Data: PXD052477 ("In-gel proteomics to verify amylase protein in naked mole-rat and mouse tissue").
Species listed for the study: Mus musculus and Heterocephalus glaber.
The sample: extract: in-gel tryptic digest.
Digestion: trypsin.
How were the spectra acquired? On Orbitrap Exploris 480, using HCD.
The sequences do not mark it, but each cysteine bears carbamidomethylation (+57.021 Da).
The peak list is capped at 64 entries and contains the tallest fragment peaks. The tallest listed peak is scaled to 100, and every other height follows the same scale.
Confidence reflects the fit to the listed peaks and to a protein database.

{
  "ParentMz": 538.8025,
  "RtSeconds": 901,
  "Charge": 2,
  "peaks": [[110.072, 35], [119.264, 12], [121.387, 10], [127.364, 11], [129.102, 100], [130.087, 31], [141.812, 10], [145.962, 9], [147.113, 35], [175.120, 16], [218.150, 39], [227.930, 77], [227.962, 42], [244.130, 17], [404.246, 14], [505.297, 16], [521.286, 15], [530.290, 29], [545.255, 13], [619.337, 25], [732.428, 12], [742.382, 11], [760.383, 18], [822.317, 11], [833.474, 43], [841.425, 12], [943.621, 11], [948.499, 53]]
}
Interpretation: KDTLNTSVAK [99%]
Formula: C45H81N13O17
Calculated monoisotopic mass: 1075.5873 Da
Precursor mass error: +2.9 ppm
Neutral mass: 1075.590 Da
Cleavage: one end was not made by the enzyme
Order taken from the database: none
Ion assignments:
* 129.102 = y1-H2O+
* 130.087 = y1-NH3+
* 147.113 = y1+
* 218.150 = y2+
* 244.130 = b2+
* 404.246 = y4+
* 505.297 = y5+
* 530.290 = precursor-NH3++
* 619.337 = y6+
* 732.428 = y7+
* 742.382 = b7-H2O+
* 760.383 = b7+
* 833.474 = y8+
* 948.499 = y9+